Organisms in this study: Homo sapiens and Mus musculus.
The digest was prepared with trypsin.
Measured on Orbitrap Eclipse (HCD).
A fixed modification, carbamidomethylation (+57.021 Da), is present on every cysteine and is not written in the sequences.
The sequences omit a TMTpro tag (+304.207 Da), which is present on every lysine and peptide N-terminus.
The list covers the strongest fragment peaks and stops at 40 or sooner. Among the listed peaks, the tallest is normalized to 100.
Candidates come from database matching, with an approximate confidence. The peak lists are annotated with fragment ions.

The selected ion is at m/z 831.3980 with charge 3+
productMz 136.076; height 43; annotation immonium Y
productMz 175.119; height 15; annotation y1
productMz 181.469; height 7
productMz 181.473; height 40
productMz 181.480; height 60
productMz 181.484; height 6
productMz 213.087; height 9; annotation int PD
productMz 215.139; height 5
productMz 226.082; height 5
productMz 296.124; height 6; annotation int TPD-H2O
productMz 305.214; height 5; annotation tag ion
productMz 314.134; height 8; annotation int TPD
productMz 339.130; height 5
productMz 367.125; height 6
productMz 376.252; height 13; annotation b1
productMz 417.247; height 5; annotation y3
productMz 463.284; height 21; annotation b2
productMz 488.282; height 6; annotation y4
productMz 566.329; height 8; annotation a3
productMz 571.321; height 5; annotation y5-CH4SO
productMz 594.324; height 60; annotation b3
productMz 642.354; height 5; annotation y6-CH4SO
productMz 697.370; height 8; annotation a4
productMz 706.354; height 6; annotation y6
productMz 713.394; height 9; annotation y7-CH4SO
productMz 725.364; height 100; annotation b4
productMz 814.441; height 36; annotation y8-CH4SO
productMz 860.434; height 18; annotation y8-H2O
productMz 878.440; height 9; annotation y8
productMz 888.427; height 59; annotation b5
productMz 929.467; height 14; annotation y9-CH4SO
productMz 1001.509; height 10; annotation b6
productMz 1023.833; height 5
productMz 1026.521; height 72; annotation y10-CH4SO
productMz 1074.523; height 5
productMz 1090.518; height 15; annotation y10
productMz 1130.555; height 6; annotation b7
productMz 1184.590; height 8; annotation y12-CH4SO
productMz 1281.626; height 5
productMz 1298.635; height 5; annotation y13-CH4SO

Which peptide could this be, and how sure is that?
ASMMYLENGTPDTAAM(ox)ALER - firm

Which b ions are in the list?
b1, b2, b3, b4, b5, b6 and b7.